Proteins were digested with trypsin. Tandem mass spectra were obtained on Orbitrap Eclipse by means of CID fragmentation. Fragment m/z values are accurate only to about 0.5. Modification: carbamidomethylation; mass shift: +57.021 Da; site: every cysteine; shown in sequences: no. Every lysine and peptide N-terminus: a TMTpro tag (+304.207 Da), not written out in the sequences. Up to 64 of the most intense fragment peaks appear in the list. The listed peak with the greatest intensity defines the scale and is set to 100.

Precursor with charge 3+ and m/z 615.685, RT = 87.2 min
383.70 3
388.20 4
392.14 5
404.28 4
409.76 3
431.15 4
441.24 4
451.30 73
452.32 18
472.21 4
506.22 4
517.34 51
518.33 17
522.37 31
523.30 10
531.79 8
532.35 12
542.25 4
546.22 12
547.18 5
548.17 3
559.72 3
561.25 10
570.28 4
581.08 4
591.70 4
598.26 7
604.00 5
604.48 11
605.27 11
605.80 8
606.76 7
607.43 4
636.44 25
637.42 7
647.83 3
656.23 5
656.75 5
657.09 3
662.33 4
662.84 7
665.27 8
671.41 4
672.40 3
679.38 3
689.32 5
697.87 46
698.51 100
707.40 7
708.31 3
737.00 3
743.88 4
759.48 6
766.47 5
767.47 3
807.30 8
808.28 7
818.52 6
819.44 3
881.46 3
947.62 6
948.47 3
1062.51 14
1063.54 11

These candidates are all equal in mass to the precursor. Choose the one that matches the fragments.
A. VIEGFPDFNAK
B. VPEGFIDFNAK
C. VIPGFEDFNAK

C. Counting the matched b and y ions gives 9 for A, 9 for B and 11 for C.

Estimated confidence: very high
Labelled peaks: 404.28 = b1, 409.76 = b5 2+, 451.30 = y1, 452.32 = y1 isotope, 517.34 = b2, 518.33 = b2 isotope, 522.37 = y2, 523.30 = y2 isotope, 531.79 = b7 2+, 636.44 = y3, 637.42 = y3 isotope, 662.33 = b9 2+, 665.27 = y9 2+, 671.41 = b4, 697.87 = b10 2+, 766.47 = y4-NH3, 818.52 = b5, 819.44 = b5 isotope, 947.62 = b6, 948.47 = b6 isotope, 1062.51 = b7, 1063.54 = b7 isotope